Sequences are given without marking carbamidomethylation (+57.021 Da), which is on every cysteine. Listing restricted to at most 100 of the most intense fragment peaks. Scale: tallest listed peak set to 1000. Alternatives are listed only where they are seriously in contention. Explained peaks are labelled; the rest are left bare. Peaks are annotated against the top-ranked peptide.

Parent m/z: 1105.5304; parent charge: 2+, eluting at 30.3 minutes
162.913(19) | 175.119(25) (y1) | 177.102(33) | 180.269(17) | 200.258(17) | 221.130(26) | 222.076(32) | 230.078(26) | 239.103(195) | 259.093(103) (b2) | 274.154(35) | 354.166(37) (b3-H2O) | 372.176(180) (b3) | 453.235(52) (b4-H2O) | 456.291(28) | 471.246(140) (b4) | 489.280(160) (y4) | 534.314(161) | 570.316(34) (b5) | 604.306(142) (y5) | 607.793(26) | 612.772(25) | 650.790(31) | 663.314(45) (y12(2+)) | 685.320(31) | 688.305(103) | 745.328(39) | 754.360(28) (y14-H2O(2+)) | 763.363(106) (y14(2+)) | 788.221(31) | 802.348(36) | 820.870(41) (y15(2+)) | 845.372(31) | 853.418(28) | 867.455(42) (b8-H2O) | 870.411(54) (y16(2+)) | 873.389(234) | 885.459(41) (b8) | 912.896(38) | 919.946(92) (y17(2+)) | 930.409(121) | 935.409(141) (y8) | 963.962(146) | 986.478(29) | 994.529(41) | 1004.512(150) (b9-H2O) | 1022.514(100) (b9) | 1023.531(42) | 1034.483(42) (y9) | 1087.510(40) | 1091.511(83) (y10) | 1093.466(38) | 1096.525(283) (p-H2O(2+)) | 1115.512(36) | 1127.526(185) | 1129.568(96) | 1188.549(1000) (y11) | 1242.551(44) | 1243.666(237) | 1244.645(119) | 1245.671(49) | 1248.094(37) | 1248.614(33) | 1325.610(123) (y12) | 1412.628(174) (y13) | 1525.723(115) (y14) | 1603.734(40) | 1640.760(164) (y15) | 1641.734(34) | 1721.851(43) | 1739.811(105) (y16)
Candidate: EQ[Deamidated]IVVDLSHPGVSEDDQVSR
Confidence: 0.99
Other candidates: none in contention
Modifications: deamidation on Q2
Chemical formula: C92H148N26O37
Intensity explained: 59%

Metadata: The sample material stems from Homo sapiens. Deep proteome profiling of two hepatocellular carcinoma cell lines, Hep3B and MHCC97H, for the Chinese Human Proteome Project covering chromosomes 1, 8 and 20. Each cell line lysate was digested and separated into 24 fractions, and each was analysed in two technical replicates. Tandem mass spectra were obtained by HCD.